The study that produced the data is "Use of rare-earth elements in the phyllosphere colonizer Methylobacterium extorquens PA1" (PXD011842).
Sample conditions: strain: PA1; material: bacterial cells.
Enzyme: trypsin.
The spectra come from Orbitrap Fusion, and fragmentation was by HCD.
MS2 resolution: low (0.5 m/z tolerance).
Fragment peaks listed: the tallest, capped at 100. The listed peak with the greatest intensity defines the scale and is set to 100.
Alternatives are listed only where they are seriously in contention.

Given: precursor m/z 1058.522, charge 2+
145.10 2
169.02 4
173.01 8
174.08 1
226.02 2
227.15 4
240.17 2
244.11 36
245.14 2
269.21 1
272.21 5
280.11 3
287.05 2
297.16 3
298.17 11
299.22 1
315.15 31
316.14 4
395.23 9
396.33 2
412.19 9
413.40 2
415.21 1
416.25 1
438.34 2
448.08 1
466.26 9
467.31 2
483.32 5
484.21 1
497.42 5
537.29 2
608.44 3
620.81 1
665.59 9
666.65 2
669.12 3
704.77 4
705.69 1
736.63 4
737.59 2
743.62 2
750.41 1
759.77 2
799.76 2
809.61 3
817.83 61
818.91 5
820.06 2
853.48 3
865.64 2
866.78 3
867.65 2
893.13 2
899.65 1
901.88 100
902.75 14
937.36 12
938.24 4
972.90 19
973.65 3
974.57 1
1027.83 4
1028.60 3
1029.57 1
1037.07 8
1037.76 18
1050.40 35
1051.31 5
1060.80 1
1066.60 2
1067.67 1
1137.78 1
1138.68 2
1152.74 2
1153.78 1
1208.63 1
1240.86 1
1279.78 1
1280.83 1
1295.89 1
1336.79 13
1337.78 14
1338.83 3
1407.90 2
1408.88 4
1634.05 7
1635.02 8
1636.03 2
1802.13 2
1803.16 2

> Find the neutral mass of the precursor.
Subtract 1.00728 from the m/z and multiply the result by 2: 2115.029 Da.

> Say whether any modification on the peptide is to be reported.
Yes, the peptide has carbamylation on the N-terminus.

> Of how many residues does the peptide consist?
21 residues long.

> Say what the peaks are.
  272.21 y2 +PR
  497.42 y4 +PK
  665.59 y6 +PA
  736.63 y7 +A
  1152.74 y11
  1336.79 y13 +PS
  669.12 y13^2+
  1407.90 y14 +A
  1634.05 y16 +PE
  817.83 y16^2+
  1802.13 y18 +PA
  901.88 y18^2+
  937.36 y19^2+ +A
  972.90 y20^2+ +A
  173.01 b1 +(carb)-E
  244.11 b2 +A
  315.15 b3 +A
  412.19 b4 +P
  483.32 b5 +A
  226.02 b2-H2O
  227.15 b2-NH3
  297.16 b3-H2O
  298.17 b3-NH3
  395.23 b4-NH3
  466.26 b5-NH3
  1050.40 precursor-NH3^2+
  396.33 b4-NH3 isotope
  467.31 b5-NH3 isotope
  484.21 b5 isotope
  666.65 y6 isotope
  737.59 y7 isotope
  1153.78 y11 isotope
  1635.02 y16 isotope
  1803.16 y18 isotope

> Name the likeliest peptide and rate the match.
(carb)-EAAPAPEAPSSAEEAPAPKPR - highly likely, 85% or another sequence or form - less likely, 15%

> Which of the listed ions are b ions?
b1, b2, b3, b4 and b5.

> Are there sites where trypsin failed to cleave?
No site was missed.

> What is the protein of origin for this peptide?
DUF4167 domain-containing protein (KEC54_04780, A0AAX3WKI0), residues 379 to 399.

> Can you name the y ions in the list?
y2, y4, y6, y7, y11, y13, y14, y16, y18, y19 and y20.